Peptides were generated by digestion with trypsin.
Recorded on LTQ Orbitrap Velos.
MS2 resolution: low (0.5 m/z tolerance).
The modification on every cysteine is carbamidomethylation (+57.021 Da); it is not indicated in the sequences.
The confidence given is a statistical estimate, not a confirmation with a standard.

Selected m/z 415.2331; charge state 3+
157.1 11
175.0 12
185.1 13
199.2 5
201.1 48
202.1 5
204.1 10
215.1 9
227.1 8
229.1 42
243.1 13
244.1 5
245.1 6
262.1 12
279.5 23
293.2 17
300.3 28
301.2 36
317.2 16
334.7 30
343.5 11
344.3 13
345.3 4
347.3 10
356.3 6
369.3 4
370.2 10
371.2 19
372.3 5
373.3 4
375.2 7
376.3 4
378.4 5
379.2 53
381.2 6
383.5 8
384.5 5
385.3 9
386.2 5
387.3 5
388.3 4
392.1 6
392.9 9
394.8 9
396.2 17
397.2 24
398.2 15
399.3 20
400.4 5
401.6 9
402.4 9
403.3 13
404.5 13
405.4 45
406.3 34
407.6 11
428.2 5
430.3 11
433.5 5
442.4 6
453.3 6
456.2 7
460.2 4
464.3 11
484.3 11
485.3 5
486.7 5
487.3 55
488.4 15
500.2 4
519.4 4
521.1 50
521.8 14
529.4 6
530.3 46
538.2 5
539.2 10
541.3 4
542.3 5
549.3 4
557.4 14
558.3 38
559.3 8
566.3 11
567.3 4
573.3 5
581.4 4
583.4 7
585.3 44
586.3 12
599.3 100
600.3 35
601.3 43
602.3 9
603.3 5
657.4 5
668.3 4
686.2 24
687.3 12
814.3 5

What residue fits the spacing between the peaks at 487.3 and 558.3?
The difference is 71.0, which corresponds to alanine (A), residue mass 71.0.

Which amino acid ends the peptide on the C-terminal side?
It is lysine (K).

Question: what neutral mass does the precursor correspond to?
Computed: 1242.677 Da. Method: (m/z − 1.00728) × 3.

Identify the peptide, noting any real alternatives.
AIAEATEAGLLGK, 99%

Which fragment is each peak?
204.1 y2, 317.2 y3, 487.3 y5, 558.3 y6, 394.8 y8++, 530.3 y11++, 185.1 b2, 385.3 b4, 456.2 b5, 557.4 b6, 686.2 b7, 379.2 b8++, 814.3 b9, 407.6 b9++, 464.3 b10++, 521.1 b11++, 334.7 b7-H2O++, 157.1 a2, 279.5 b6++ or y6++, 430.3 y4 or y9++, 488.4 y5 iso1, 559.3 y6 iso1

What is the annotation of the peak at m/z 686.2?
m/z 686.2 is b7: the first 7 residues (AIAEATE), charge 1+.

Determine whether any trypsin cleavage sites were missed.
Zero missed sites.

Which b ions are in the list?
b2, b4, b5, b6, b7, b8, b9, b10 and b11.